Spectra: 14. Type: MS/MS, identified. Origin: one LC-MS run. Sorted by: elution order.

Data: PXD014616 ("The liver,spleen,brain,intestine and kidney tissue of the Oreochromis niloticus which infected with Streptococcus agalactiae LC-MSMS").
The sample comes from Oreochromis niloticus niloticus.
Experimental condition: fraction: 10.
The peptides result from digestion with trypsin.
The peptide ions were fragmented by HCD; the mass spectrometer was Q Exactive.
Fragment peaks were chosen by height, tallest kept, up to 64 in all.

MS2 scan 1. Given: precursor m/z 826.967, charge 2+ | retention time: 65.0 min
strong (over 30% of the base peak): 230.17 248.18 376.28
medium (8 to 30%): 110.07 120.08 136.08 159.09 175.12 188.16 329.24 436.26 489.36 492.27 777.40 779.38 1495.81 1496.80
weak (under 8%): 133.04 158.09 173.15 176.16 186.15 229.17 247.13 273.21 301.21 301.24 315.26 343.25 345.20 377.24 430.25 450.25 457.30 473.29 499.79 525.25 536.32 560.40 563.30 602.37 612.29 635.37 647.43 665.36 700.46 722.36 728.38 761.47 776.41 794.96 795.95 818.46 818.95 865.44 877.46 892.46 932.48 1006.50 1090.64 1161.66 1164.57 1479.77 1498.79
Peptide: (tmt)-FDASELNSAIK(tmt)
Confidence in the match: 0.99
Mods: a TMT 6/10/11-plex tag on the N-terminus and a TMT 6/10/11-plex tag on K11; Backbone bonds with an ion: 9 of 10; Order not shown by the fragments: S4-E5
What each peak is: [(120.08, "immonium F"), (230.17, "intact tag"), (376.28, "y1"), (377.24, "b1"), (489.36, "y2"), (492.27, "b2"), (560.40, "y3"), (563.30, "b3"), (647.43, "y4"), (761.47, "y5"), (779.38, "b5"), (892.46, "b6"), (1006.50, "b7"), (1090.64, "y8"), (1161.66, "y9"), (1164.57, "b9")]

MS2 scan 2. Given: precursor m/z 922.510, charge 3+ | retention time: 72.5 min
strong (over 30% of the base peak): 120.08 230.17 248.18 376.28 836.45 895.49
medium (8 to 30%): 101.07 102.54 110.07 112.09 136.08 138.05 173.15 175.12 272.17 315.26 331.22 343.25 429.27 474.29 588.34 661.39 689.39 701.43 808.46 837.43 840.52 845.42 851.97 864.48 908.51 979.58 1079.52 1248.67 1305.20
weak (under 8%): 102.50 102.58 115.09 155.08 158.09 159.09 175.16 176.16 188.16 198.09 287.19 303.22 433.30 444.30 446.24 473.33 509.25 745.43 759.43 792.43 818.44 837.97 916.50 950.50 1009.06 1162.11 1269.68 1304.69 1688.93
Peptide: (tmt)-TISGLRPGITYEGQLISIQNYGR
Confidence in the match: 0.90
Mods: a TMT 6/10/11-plex tag on the N-terminus; Backbone bonds with an ion: 10 of 22; Order not shown by the fragments: S3-L5, P7-E12, G13-Q14, S17-Q19, N20-G22
What each peak is: [(101.07, "immonium Q"), (112.09, "immonium R-NH3"), (136.08, "immonium Y"), (158.09, "y1-NH3"), (175.12, "y1"), (230.17, "intact tag"), (303.22, "a1"), (331.22, "b1"), (429.27, "b6 2+"), (444.30, "b2"), (509.25, "y4"), (701.43, "b5"), (759.43, "b12 2+"), (837.43, "y7"), (840.52, "b6-NH3"), (851.97, "b14 2+"), (908.51, "b15 2+"), (916.50, "precursor-H2O 3+"), (950.50, "y8"), (1248.67, "y11")]

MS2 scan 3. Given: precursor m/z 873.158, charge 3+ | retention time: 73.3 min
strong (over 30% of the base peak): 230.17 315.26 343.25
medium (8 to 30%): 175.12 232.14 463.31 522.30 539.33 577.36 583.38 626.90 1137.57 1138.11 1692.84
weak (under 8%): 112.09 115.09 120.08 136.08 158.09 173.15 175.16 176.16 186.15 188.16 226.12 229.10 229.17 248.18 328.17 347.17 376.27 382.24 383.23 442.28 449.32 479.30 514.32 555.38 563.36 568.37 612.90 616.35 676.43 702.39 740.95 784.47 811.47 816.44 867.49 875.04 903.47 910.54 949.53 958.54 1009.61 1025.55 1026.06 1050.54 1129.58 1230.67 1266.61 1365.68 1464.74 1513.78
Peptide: (tmt)-IPQK(tmt)PMVVESFSNYPPLGR
Confidence in the match: 0.99
Mods: a TMT 6/10/11-plex tag on the N-terminus and a TMT 6/10/11-plex tag on K4; Backbone bonds with an ion: 15 of 18; Order not shown by the fragments: P2-Q3, P5-M6, P16-L17
What each peak is: [(112.09, "immonium R-NH3"), (120.08, "immonium F"), (136.08, "immonium Y"), (158.09, "y1-NH3"), (175.12, "y1"), (226.12, "int PQ"), (229.10, "int PM"), (230.17, "intact tag"), (232.14, "y2"), (315.26, "a1"), (328.17, "int PMV"), (343.25, "b1"), (442.28, "y4"), (463.31, "b4 2+"), (522.30, "y5-NH3"), (539.33, "y5"), (568.37, "b3"), (577.36, "b6 2+"), (583.38, "int PQK(tmt)"), (626.90, "b7 2+"), (676.43, "b8 2+"), (702.39, "y6"), (740.95, "b9 2+"), (784.47, "b10 2+"), (811.47, "int PQK(tmt)PM"), (816.44, "y7"), (867.49, "precursor-NH3 3+"), (903.47, "y8"), (910.54, "int PQK(tmt)PMV"), (949.53, "b13-H2O 2+"), (958.54, "b13 2+"), (1025.55, "y16 2+"), (1026.06, "y16 2+ isotope"), (1050.54, "y9"), (1129.58, "y18-NH3 2+"), (1137.57, "y10"), (1138.11, "y18 2+"), (1266.61, "y11"), (1365.68, "y12"), (1464.74, "y13"), (1692.84, "y15")]

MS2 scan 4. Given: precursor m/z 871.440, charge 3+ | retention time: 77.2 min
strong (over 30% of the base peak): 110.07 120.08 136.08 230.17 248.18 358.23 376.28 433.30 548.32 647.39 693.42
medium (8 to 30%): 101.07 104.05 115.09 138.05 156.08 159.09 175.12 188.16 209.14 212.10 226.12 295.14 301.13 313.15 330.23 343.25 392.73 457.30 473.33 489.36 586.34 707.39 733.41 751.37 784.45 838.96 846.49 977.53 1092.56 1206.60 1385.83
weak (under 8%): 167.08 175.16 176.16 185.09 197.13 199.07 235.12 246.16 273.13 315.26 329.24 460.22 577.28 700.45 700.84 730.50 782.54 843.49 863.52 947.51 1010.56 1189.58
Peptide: (tmt)-LNEFIMDNPNTFYHVN(deam)GK(tmt)
Confidence in the match: 0.99
Mods: a TMT 6/10/11-plex tag on the N-terminus, deamidation on N16 and a TMT 6/10/11-plex tag on K18; Backbone bonds with an ion: 14 of 17; Order not shown by the fragments: P9-F12
What each peak is: [(104.05, "immonium M"), (110.07, "immonium H"), (120.08, "immonium F"), (136.08, "immonium Y"), (212.10, "int NP"), (230.17, "intact tag"), (273.13, "int YH-CO"), (295.14, "int PNT-H2O"), (301.13, "int YH"), (313.15, "int PNT"), (315.26, "a1"), (343.25, "b1"), (376.28, "y1"), (392.73, "y5 2+"), (433.30, "y2"), (457.30, "b2"), (460.22, "int PNTF"), (548.32, "y3"), (586.34, "b3"), (647.39, "y4"), (733.41, "b4"), (784.45, "y5"), (846.49, "b5"), (947.51, "y6"), (977.53, "b6"), (1092.56, "b7"), (1189.58, "b8-NH3"), (1206.60, "b8")]

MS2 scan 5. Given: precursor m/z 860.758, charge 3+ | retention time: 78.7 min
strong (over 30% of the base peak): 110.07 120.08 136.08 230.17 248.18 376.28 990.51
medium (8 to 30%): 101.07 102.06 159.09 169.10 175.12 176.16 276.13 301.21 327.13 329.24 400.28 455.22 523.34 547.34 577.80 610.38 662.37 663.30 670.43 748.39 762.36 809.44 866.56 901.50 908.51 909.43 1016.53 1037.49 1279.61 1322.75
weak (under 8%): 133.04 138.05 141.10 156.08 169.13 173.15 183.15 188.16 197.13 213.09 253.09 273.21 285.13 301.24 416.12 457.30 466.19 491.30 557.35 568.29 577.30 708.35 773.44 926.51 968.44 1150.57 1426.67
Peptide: (tmt)-ASC(cam)DVFQLEFHN(deam)GAYSFK(tmt) via the M+1 peak
Confidence in the match: 0.90
Mods: a TMT 6/10/11-plex tag on the N-terminus, carbamidomethylation on C3, deamidation on N12 and a TMT 6/10/11-plex tag on K18; Backbone bonds with an ion: 14 of 17; Order not shown by the fragments: S2-D4, G13-A14
What each peak is: [(101.07, "immonium Q"), (102.06, "immonium E"), (110.07, "immonium H"), (120.08, "immonium F"), (133.04, "immonium C(cam)"), (136.08, "immonium Y"), (230.17, "intact tag"), (253.09, "int HN(deam)"), (273.21, "a1"), (276.13, "int FQ"), (285.13, "int FH"), (301.21, "b1"), (376.28, "y1"), (523.34, "y2"), (568.29, "y8-H2O 2+"), (577.30, "y8 2+"), (577.80, "y8 2+ isotope"), (610.38, "y3"), (663.30, "b4"), (762.36, "b5"), (773.44, "y4"), (901.50, "y6"), (909.43, "b6"), (1016.53, "y7"), (1037.49, "b7"), (1150.57, "b8"), (1279.61, "b9"), (1426.67, "b10")]

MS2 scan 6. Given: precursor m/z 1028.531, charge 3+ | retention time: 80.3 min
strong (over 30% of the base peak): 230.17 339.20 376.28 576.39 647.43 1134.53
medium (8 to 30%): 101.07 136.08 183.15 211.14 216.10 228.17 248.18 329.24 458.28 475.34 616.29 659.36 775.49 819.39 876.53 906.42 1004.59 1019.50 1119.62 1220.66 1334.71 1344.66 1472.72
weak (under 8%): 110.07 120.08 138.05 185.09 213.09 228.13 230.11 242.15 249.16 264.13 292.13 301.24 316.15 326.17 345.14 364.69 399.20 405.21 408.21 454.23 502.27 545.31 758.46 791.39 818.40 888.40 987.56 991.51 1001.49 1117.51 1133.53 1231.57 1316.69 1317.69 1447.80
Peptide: (tmt)-VESNC(cam)SLDPLQYLNTDQTQATVK(tmt) via the M+1 peak
Confidence in the match: 0.99
Mods: a TMT 6/10/11-plex tag on the N-terminus, carbamidomethylation on C5 and a TMT 6/10/11-plex tag on K23; Backbone bonds with an ion: 22 of 22; Order not shown by the fragments: none
What each peak is: [(101.07, "immonium Q"), (136.08, "immonium Y"), (183.15, "int PL-CO"), (185.09, "int DP-CO"), (211.14, "int PL"), (213.09, "int DP"), (216.10, "int NT"), (228.13, "int LN"), (230.11, "int QT"), (230.17, "intact tag"), (242.15, "int LQ"), (264.13, "int QY-CO"), (292.13, "int QY"), (301.24, "a1"), (316.15, "int SLD"), (326.17, "int LDP"), (329.24, "b1"), (339.20, "int PLQ"), (345.14, "int TDQ"), (376.28, "y1"), (405.21, "int LQY"), (454.23, "int DPLQ"), (458.28, "b2"), (475.34, "y2"), (502.27, "int PLQY"), (545.31, "b3"), (576.39, "y3"), (647.43, "y4"), (659.36, "b4"), (758.46, "y5-NH3"), (775.49, "y5"), (791.39, "a5"), (819.39, "b5"), (876.53, "y6"), (888.40, "b6-H2O"), (906.42, "b6"), (987.56, "y7-NH3"), (991.51, "a7"), (1001.49, "b7-H2O"), (1004.59, "y7"), (1019.50, "b7"), (1117.51, "b8-NH3"), (1119.62, "y8"), (1134.53, "b8"), (1220.66, "y9"), (1231.57, "b9"), (1316.69, "y10-H2O"), (1317.69, "y10-NH3"), (1334.71, "y10"), (1344.66, "b10"), (1447.80, "y11"), (1472.72, "b11")]

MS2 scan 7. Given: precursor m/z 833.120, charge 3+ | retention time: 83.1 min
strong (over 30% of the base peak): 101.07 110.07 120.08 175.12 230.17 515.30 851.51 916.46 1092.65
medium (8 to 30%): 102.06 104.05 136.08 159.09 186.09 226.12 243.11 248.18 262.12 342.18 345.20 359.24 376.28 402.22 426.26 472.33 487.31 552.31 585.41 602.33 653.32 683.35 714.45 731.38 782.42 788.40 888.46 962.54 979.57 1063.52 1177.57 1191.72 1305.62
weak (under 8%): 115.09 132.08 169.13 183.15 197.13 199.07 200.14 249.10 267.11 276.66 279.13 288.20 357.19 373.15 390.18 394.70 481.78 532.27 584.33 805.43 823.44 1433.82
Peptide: (tmt)-DGISEGQFNQVLQHELLAIR via the M+1 peak
Confidence in the match: 0.99
Mods: a TMT 6/10/11-plex tag on the N-terminus; Backbone bonds with an ion: 19 of 19; Order not shown by the fragments: none
What each peak is: [(101.07, "immonium Q"), (102.06, "immonium E"), (110.07, "immonium H"), (120.08, "immonium F"), (175.12, "y1"), (186.09, "int GQ"), (230.17, "intact tag"), (243.11, "int NQ"), (249.10, "int HE-H2O"), (262.12, "int FN"), (267.11, "int HE"), (288.20, "y2"), (342.18, "int NQV"), (345.20, "b1"), (359.24, "y3"), (390.18, "int QFN"), (402.22, "b2"), (426.26, "y7 2+"), (472.33, "y4"), (487.31, "a3"), (515.30, "b3"), (584.33, "b4-H2O"), (585.41, "y5"), (602.33, "b4"), (714.45, "y6"), (731.38, "b5"), (788.40, "b6"), (851.51, "y7"), (888.46, "a7"), (916.46, "b7"), (962.54, "y8-NH3"), (979.57, "y8"), (1063.52, "b8"), (1092.65, "y9"), (1177.57, "b9"), (1191.72, "y10"), (1305.62, "b10"), (1433.82, "y12")]

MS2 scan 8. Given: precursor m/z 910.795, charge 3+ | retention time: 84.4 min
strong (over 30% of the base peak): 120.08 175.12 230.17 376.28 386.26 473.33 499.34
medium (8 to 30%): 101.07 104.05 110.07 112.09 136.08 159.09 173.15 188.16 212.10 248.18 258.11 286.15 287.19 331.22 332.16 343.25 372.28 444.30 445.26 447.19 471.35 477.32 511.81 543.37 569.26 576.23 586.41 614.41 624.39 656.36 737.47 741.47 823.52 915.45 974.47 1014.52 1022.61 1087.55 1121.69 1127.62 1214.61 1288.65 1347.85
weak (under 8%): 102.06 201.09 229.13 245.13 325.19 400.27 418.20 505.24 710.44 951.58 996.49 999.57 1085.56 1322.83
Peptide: (tmt)-NTPGGMQVAEPFSDEAMLFTK(tmt) via the M+2 peak
Confidence in the match: 0.99
Mods: a TMT 6/10/11-plex tag on the N-terminus and a TMT 6/10/11-plex tag on K21; Backbone bonds with an ion: 10 of 20; Order not shown by the fragments: N1-T2, P3-G5, M6-Q7, P11-M17
What each peak is: [(101.07, "immonium Q"), (102.06, "immonium E"), (104.05, "immonium M"), (120.08, "immonium F"), (212.10, "int PGG"), (230.17, "intact tag"), (332.16, "int PFS"), (376.28, "y1"), (445.26, "b2"), (447.19, "int PFSD"), (477.32, "y2"), (576.23, "int PFSDE"), (624.39, "y3"), (656.36, "b5"), (737.47, "y4"), (915.45, "b7"), (1014.52, "b8"), (1085.56, "b9"), (1214.61, "b10")]

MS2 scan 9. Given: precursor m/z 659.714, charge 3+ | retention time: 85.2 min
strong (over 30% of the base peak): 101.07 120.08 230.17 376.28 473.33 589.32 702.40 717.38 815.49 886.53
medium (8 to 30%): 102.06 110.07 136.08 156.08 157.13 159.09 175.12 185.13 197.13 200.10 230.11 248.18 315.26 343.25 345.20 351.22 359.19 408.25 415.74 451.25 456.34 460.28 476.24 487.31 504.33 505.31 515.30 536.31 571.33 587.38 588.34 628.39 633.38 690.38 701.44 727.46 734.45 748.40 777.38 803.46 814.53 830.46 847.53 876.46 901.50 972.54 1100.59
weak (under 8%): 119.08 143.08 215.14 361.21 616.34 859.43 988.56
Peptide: (tmt)-DMLLLALTQDEQK(tmt) via the M+1 peak
Confidence in the match: 0.99
Mods: a TMT 6/10/11-plex tag on the N-terminus and a TMT 6/10/11-plex tag on K13; Backbone bonds with an ion: 11 of 12; Order not shown by the fragments: L7-T8
What each peak is: [(101.07, "immonium Q"), (102.06, "immonium E"), (230.17, "intact tag"), (345.20, "b1"), (376.28, "y1"), (476.24, "b2"), (487.31, "y2-NH3"), (504.33, "y2"), (589.32, "b3"), (616.34, "y3-NH3"), (633.38, "y3"), (702.40, "b4"), (748.40, "y4"), (815.49, "b5"), (859.43, "y5-NH3"), (876.46, "y5"), (886.53, "b6"), (988.56, "precursor 2+")]

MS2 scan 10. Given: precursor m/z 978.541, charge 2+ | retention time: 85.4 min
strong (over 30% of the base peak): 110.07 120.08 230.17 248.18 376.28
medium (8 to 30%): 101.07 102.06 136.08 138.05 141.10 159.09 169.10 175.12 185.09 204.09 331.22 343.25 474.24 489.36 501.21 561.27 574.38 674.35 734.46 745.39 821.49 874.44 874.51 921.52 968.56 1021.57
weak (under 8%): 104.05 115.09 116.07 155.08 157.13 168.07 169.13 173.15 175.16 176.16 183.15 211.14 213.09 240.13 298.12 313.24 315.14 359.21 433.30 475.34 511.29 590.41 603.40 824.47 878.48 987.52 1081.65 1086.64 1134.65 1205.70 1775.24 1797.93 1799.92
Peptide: (tmt)-EDSLAELFSGSTLK(tmt) via the M+1 peak
Confidence in the match: 0.99
Mods: a TMT 6/10/11-plex tag on the N-terminus and a TMT 6/10/11-plex tag on K14; Backbone bonds with an ion: 12 of 13; Order not shown by the fragments: G10-S11
What each peak is: [(102.06, "immonium E"), (120.08, "immonium F"), (230.17, "intact tag"), (331.22, "a1"), (359.21, "b1"), (376.28, "y1"), (474.24, "b2"), (489.36, "y2"), (561.27, "b3"), (590.41, "y3"), (674.35, "b4"), (734.46, "y5"), (745.39, "b5"), (821.49, "y6"), (874.44, "b6"), (968.56, "y7"), (987.52, "b7"), (1081.65, "y8")]

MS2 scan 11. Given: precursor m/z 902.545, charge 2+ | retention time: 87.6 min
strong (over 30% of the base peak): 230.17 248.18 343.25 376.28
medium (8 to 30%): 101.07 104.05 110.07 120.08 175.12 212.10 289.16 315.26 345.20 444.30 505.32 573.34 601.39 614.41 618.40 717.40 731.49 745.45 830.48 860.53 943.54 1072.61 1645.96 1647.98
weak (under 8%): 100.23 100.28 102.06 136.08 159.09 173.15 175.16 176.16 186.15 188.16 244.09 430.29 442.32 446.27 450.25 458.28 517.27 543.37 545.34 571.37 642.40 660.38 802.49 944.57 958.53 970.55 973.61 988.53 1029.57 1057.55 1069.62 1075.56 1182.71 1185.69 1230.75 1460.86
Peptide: (tmt)-ITESGLIEILEK(tmt) via the M+1 peak
Confidence in the match: 0.99
Mods: a TMT 6/10/11-plex tag on the N-terminus and a TMT 6/10/11-plex tag on K12; Backbone bonds with an ion: 11 of 11; Order not shown by the fragments: none
What each peak is: [(102.06, "immonium E"), (230.17, "intact tag"), (315.26, "a1"), (343.25, "b1"), (376.28, "y1"), (444.30, "b2"), (505.32, "y2"), (545.34, "a3"), (573.34, "b3"), (618.40, "y3"), (660.38, "b4"), (717.40, "b5"), (731.49, "y4"), (802.49, "a6"), (830.48, "b6"), (860.53, "y5"), (973.61, "y6"), (1072.61, "b8"), (1185.69, "b9"), (1230.75, "y9")]

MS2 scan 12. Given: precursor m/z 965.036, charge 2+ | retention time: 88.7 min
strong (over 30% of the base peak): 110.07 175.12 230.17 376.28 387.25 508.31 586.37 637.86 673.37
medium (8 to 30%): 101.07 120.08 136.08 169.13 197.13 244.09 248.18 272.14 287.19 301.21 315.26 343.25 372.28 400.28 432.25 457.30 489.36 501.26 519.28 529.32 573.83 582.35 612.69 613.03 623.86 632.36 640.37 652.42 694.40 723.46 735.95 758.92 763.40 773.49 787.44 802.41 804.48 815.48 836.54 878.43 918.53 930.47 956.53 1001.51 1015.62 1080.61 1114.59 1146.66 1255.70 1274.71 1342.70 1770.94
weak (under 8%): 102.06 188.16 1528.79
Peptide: (tmt)-GLGTDEQAIIDILANR via the M+1 peak
Confidence in the match: 0.99
Mods: a TMT 6/10/11-plex tag on the N-terminus; Backbone bonds with an ion: 10 of 15; Order not shown by the fragments: T4-D5, I10-D11, I12-N15
What each peak is: [(101.07, "immonium Q"), (102.06, "immonium E"), (175.12, "y1"), (230.17, "intact tag"), (272.14, "y2-NH3"), (287.19, "b1"), (372.28, "a2"), (400.28, "b2"), (457.30, "b3"), (586.37, "y5"), (673.37, "b5"), (802.41, "b6"), (930.47, "b7"), (1001.51, "b8"), (1114.59, "b9"), (1255.70, "y11"), (1342.70, "b11"), (1528.79, "y14")]

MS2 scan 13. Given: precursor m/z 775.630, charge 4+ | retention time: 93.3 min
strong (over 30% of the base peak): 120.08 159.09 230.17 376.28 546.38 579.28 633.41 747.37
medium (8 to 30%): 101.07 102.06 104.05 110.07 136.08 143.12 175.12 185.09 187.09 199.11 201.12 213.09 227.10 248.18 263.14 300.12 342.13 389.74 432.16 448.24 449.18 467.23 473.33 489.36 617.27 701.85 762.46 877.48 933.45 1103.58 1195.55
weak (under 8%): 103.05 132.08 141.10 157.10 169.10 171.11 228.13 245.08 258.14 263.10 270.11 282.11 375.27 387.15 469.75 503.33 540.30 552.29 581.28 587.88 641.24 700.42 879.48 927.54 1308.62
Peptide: (tmt)-SMMPAWFDLMGLSPDSPEDESGIK(tmt) via the M+1 peak
Confidence in the match: 0.99
Mods: a TMT 6/10/11-plex tag on the N-terminus and a TMT 6/10/11-plex tag on K24; Backbone bonds with an ion: 14 of 23; Order not shown by the fragments: S1-M2, P4-A5, F7-D8, M10-S13, P14-S16, P17-E18
What each peak is: [(102.06, "immonium E"), (104.05, "immonium M"), (120.08, "immonium F"), (141.10, "int PA-CO"), (143.12, "int GL-CO"), (157.10, "int SP-CO"), (159.09, "immonium W"), (169.10, "int PA"), (171.11, "int GL"), (185.09, "int SP"), (199.11, "int PE-CO"), (201.12, "int LS"), (213.09, "int PD"), (227.10, "int PE"), (230.17, "intact tag"), (245.08, "int ED"), (258.14, "int GLS"), (263.10, "int FD"), (282.11, "int SPD-H2O"), (300.12, "int SPD"), (342.13, "int PED"), (376.28, "y1"), (387.15, "int SPDS"), (448.24, "b2"), (449.18, "int WFD"), (489.36, "y2"), (546.38, "y3"), (552.29, "y8 2+"), (579.28, "b3"), (617.27, "int PAWFD"), (633.41, "y4"), (641.24, "int PDSPED"), (701.85, "y11 2+"), (747.37, "b5"), (762.46, "y5"), (877.48, "y6"), (933.45, "b6"), (1103.58, "y8"), (1195.55, "b8"), (1308.62, "b9")]

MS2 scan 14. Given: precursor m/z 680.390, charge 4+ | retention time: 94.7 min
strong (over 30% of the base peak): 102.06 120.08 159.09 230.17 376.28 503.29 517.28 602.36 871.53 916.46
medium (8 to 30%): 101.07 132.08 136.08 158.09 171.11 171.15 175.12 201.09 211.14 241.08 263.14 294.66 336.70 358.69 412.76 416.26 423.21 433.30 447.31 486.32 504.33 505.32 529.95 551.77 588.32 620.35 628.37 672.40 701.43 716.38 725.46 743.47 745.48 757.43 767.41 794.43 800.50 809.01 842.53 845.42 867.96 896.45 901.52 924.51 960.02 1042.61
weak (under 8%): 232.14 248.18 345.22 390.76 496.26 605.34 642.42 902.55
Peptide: (tmt)-TADAQEAWQK(tmt)FLAVVVSALGR
Confidence in the match: 0.99
Mods: a TMT 6/10/11-plex tag on the N-terminus and a TMT 6/10/11-plex tag on K10; Backbone bonds with an ion: 17 of 20; Order not shown by the fragments: T1-D3, Q9-K10
What each peak is: [(101.07, "immonium Q"), (102.06, "immonium E"), (120.08, "immonium F"), (158.09, "y1-NH3"), (159.09, "immonium W"), (171.11, "int AV"), (175.12, "y1"), (201.09, "int EA"), (230.17, "intact tag"), (232.14, "y2"), (345.22, "y3"), (416.26, "y4"), (486.32, "int QK(tmt)"), (503.29, "y5"), (517.28, "b3"), (588.32, "b4"), (602.36, "y6"), (672.40, "int WQK(tmt)"), (701.43, "y7"), (716.38, "b5"), (794.43, "b10 2+"), (800.50, "y8"), (809.01, "y13 2+"), (845.42, "b6"), (867.96, "b11 2+"), (871.53, "y9"), (916.46, "b7"), (924.51, "b12 2+"), (960.02, "b13 2+")]